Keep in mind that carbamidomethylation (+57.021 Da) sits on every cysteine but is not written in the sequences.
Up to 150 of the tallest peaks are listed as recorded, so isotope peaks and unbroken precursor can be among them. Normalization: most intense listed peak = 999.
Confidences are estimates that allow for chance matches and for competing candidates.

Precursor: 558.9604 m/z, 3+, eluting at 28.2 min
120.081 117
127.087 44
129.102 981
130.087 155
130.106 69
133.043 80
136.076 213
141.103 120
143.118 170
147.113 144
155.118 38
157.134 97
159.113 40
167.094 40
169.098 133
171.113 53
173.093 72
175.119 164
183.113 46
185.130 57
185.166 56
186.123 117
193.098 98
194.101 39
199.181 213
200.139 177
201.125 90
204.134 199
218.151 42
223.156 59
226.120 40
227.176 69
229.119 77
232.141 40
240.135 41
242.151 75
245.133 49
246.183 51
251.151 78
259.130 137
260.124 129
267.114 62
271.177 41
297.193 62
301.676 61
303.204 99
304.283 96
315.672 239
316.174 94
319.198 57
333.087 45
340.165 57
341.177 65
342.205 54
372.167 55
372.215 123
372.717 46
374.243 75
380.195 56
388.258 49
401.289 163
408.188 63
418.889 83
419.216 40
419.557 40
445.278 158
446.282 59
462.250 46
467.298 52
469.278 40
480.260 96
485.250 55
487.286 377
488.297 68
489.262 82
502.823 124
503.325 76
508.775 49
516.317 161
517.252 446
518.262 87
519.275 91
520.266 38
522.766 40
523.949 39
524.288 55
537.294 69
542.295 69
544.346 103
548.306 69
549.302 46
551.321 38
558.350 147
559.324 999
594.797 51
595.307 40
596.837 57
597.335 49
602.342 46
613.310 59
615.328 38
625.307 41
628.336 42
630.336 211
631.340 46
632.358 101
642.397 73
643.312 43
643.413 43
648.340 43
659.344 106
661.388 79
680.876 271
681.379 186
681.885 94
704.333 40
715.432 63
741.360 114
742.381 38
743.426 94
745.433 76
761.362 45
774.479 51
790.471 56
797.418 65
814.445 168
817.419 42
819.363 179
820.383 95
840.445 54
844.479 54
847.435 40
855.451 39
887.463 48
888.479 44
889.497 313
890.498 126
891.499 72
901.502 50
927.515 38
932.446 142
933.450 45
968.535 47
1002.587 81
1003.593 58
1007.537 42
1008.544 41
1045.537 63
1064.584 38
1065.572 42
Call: HELHILLCGDPATAK (99%)
Elemental formula: C73H119N21O22S | Theoretical neutral mass: 1673.8559 Da | Precursor error: +2.1 ppm | Taxon: Toxoplasma gondii | Observed mass: 1673.859 Da | Stretches of unproven order: H1-L3, G9-D10, P11-A12
Fragment annotation: y1-H2O (129.102); y1-NH3 (130.087); y1-H2O isotope (130.106); imm C(cam) (133.043); y1 (147.113); y2-H2O (200.139); y2-NH3 (201.125); y2 (218.151); b4^2 (259.130); b5^2 (315.672); b5^2 isotope (316.174); y3 (319.198); int(CGD) (333.087); b6^2 (372.215); b6^2 isotope (372.717); b3 (380.195); y5-H2O (469.278); y5 (487.286); b8^2 (508.775); b4 (517.252); b10^2 (594.797); a5 (602.342); b5 (630.336); b5 isotope (631.340); y12^2 (648.340); y7 (659.344); b6 (743.426); y8 (819.363); y9 (932.446); y9 isotope (933.450); y10 (1045.537)

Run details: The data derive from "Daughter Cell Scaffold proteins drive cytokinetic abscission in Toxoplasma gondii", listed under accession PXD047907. In terms of species, the sample is from Toxoplasma gondii GT1. Recorded for this sample: material: tachyzoites. The protein sample was treated with trypsin for digestion. The experiment used Q Exactive as its mass spectrometer.